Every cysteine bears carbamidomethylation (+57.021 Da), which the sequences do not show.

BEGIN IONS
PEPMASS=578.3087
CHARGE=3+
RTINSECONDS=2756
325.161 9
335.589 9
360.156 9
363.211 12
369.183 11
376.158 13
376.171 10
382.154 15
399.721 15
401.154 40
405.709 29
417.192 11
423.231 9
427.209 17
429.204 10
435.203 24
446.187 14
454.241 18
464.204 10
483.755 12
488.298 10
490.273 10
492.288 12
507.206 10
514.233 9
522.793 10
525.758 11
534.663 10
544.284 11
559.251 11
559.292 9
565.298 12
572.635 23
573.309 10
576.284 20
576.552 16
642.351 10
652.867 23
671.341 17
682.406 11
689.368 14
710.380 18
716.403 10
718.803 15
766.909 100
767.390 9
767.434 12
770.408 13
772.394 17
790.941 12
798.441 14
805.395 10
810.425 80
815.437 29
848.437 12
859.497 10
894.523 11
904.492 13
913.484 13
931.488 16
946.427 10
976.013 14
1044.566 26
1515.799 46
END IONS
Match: ISNNFLLDPKDLESK (highly likely)
Molecular formula: C77H125N19O26 | Calculated mass: 1731.9043 Da | Explained intensity: 37% | Bonds covered: 6 of 14 | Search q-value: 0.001 | Precursor neutral mass: 1731.904 Da | Order not fixed by the main ion series: D8-K15
Labelled peaks:
931.488	y8
1044.566	y9
522.793	y9 2+
652.867	y11 2+
766.909	y13 2+
810.425	y14 2+
576.284	b5
689.368	b6
798.441	y7-H2O
399.721	y7-H2O 2+
1515.799	y13-NH3
559.251	b5-NH3
572.635	parent-NH3 3+

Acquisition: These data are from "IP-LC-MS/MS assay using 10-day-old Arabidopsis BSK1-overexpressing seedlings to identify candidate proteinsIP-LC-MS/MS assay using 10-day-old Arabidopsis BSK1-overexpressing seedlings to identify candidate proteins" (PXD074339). Species sampled: Arabidopsis thaliana. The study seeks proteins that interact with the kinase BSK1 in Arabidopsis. The sample: material: seedlings; time: 10 days; extract: anti-GFP immunoprecipitation. Proteins were subjected to digestion with trypsin. The peptide ions were fragmented by CID; the mass spectrometer was timsTOF Pro.